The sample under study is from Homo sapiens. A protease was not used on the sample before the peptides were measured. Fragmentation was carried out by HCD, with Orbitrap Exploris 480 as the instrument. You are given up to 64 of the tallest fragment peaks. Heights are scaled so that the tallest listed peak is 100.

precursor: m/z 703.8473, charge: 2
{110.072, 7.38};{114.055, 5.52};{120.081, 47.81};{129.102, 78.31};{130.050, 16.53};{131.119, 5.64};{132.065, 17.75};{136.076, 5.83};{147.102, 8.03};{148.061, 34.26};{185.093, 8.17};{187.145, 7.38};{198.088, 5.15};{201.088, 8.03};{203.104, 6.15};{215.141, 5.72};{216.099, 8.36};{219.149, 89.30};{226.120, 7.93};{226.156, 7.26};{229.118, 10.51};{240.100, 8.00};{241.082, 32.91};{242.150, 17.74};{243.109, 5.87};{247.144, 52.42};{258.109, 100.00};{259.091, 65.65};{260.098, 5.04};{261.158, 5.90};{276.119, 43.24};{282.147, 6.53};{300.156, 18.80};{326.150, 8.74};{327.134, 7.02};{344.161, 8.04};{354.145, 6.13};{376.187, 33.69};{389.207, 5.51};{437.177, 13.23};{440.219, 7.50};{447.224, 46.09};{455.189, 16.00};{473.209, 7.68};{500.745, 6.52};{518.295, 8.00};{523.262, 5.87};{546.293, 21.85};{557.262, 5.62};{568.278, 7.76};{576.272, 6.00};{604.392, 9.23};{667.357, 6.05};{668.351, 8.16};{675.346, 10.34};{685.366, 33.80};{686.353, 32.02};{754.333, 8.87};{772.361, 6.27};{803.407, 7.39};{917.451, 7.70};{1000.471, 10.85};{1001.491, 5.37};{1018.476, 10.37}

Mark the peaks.
y1+: 148.061
y2+: 276.119
y3+: 389.207
b2+: 247.144
b3+: 376.187
b4+: 447.224
b5+: 546.293
b9+: 1018.476
y1-H2O+: 130.050
y2-H2O+: 258.109
y2-NH3+: 259.091
b9-H2O+: 1000.471
a2+: 219.149
a5+: 518.295
int TL-CO: 187.145
int NT-H2O: 198.088
int EA: 201.088
int TL: 215.141
int NT: 216.099
int VE: 229.118
int LQ: 242.150
int QN: 243.109
int VEA-H2O: 282.147
int VEA: 300.156
immonium F: 120.081

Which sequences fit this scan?
FVEAVEQNTLQE
How sure: almost certain